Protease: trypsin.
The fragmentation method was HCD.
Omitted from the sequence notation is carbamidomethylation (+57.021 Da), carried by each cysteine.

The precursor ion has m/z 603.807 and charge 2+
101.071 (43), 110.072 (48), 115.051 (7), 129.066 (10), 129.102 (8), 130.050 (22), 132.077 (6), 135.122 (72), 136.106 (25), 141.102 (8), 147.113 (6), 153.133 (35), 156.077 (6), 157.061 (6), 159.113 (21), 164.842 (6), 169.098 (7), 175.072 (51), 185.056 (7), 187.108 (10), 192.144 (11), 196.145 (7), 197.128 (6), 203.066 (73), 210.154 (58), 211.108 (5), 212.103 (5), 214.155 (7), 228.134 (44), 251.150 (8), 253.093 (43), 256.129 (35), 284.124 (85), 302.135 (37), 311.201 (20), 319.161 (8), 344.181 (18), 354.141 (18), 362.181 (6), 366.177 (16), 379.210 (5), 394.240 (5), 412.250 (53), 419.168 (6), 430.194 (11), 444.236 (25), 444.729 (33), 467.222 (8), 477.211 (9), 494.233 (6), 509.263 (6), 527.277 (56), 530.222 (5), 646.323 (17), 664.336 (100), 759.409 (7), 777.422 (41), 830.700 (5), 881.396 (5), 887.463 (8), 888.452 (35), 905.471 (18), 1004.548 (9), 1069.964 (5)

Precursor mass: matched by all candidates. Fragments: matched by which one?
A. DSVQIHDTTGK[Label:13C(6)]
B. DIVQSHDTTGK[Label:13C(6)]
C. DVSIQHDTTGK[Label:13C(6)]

Choice A (DSVQIHDTTGK[Label:13C(6)]). b and y ion matches: 12 for A, 6 for B and 8 for C.

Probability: 0.99
Labelled peaks: 153.133: y1, 210.154: y2, 311.201: y3, 412.250: y4, 527.277: y5, 664.336: y6, 777.422: y7, 905.471: y8, 1004.548: y9, 203.066: b2, 302.135: b3, 430.194: b4, 135.122: y1-H2O, 136.106: y1-NH3, 192.144: y2-H2O, 394.240: y4-H2O, 509.263: y5-H2O, 646.323: y6-H2O, 759.409: y7-H2O, 887.463: y8-H2O, 888.452: y8-NH3, 444.236: y8-H2O^2+, 444.729: y8-NH3^2+, 185.056: b2-H2O, 284.124: b3-H2O, 175.072: a2, 159.113: internal SV-CO, 169.098: internal SV-H2O, 187.108: internal SV, 228.134: internal VQ, 251.150: internal IH, 253.093: internal HD, 354.141: internal HDT, 366.177: internal IHD, 379.210: internal QIH, 467.222: internal IHDT, 494.233: internal QIHD, 101.071: Q immonium, 110.072: H immonium